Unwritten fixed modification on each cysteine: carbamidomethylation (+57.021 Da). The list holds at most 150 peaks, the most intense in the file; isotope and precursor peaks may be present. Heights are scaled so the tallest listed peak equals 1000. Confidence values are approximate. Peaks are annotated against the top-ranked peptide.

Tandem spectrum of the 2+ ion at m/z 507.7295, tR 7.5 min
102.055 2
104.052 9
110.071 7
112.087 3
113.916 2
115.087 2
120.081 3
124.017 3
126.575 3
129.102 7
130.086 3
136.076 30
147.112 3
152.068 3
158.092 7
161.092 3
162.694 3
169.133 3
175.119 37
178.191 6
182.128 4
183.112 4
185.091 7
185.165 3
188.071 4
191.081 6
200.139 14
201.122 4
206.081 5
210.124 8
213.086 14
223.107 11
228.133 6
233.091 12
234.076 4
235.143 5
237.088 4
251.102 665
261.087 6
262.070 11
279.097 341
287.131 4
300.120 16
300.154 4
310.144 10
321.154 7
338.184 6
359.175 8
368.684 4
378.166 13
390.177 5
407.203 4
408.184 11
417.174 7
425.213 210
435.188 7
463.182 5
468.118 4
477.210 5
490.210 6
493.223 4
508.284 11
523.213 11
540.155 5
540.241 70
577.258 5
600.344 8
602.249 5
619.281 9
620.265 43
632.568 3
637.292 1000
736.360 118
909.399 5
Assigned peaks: y1 +R = 175.119, y2 +Y = 338.184, y3 +S = 425.213, y4 +D = 540.241, y5 +P = 637.292, y6 +V = 736.360, y6²⁺ = 368.684, b2 +DY = 279.097, b3 +V = 378.166, y1-NH3 = 158.092, y2-NH3 = 321.154, y3-H2O = 407.203, y3-NH3 = 408.184, y4-NH3 = 523.213, y5-H2O = 619.281, y5-NH3 = 620.265, y5-H2O²⁺ = 310.144, b2-H2O = 261.087, a2 = 251.102, internal PD-CO = 185.091, internal PD = 213.086, internal PDS = 300.120, internal PDSY = 463.182, immonium R-NH3 = 112.087, immonium Y = 136.076
Hits:
#1 DYVPDSYR, almost certain
PTMs: none
Formula: C45H63N11O16
Mass error: -1.0 ppm

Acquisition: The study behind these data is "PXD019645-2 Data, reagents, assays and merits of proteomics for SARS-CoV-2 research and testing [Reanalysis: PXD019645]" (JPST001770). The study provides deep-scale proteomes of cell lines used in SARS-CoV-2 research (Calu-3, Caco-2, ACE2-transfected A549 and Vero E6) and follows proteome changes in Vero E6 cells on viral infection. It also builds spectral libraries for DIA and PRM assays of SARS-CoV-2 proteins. Protease for the digest: trypsin. The experiment used Orbitrap Fusion Lumos as its mass spectrometer.